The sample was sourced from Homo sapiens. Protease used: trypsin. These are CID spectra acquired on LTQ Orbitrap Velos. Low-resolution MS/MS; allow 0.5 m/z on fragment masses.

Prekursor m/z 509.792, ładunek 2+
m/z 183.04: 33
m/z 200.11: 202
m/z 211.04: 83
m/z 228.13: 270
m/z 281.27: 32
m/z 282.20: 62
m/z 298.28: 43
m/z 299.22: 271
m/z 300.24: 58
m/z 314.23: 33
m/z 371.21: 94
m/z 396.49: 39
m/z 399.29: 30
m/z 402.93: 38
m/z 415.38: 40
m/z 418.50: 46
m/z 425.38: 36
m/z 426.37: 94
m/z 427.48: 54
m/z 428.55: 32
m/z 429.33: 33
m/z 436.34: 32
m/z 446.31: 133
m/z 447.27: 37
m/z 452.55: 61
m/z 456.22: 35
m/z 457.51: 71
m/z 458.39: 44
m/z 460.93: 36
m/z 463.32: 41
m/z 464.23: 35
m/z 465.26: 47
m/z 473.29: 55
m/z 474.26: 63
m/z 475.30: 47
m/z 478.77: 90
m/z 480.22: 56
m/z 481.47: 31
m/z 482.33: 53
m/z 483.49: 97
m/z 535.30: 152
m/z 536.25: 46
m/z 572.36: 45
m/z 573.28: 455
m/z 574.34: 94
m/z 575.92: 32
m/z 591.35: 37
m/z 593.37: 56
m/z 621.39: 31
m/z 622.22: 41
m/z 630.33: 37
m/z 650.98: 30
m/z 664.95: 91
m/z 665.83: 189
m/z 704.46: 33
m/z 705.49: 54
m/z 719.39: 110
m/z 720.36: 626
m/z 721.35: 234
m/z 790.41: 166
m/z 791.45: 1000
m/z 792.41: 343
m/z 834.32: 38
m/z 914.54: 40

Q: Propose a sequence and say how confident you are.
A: NLAFFQLR(+10.01)
Probability: 0.99

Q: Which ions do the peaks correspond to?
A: 298.28 [y2], 426.37 [y3], 573.28 [y4], 720.36 [y5], 791.45 [y6], 228.13 [b2], 299.22 [b3], 446.31 [b4], 593.37 [b5], 211.04 [b2-17], 282.20 [b3-17], 200.11 [a2], 447.27 [b4 13C], 574.34 [y4 13C], 792.41 [y6 13C]

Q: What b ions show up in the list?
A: b2, b3, b4 and b5.

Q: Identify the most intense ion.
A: That peak, m/z 791.45, is y6: the last 6 residues (AFFQLR), charge 1+.